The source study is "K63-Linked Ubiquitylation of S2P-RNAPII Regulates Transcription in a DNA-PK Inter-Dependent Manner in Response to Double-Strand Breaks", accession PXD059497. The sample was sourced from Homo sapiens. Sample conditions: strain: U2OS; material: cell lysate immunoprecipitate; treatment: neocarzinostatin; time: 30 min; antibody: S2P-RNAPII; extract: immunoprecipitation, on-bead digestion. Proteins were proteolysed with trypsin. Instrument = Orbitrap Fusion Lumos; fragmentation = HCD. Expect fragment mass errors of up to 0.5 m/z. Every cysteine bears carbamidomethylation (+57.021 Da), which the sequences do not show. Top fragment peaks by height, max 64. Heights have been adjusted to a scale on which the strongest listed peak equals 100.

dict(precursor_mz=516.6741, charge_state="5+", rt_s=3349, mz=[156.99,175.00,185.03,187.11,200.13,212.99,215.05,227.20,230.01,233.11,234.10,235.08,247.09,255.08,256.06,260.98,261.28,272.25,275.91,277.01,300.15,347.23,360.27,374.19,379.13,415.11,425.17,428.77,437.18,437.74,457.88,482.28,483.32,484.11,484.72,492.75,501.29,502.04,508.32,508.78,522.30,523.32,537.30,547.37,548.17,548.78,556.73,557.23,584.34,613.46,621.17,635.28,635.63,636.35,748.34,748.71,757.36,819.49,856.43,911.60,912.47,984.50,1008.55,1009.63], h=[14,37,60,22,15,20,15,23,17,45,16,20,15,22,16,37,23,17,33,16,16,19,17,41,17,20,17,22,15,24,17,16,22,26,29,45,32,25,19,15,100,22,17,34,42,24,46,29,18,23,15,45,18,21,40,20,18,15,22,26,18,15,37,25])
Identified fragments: y1 +R = 175.00 | y3 +HI = 425.17 | y4 +P = 522.30 | y5 +L = 635.28 | y6 +L = 748.34 | y7 +Y = 911.60 | y8 +P = 1008.55 | b3²⁺ +KED = 187.11 | b6 +RID = 757.36 | b6²⁺ = 379.13 | b7 +V = 856.43 | b8 +Q = 984.50 | b8²⁺ = 492.75 | b9²⁺ +Q = 556.73 | b10²⁺ +L = 613.46 | y1-H2O = 156.99 | a2 = 230.01 | b7²⁺ or y10³⁺ = 428.77 | y4 13C = 523.32 | y7 13C = 912.47 | y8 13C = 1009.63
Putative peptide: KEDRIDVQQLACDPYLLPHIR
Certainty: high, 99%
Next best: none in contention
Precursor error: +0.6 ppm
Share of listed intensity explained: 39%
Cleavages seen: 13 of 20
Protein match: Serine/threonine-protein kinase tousled-like 2 (TLK2, Q86UE8)
Neutral mass: 2578.334 Da
Order not fixed by the main ion series: K1-D3, R4-D6, A11-D13, H19-I20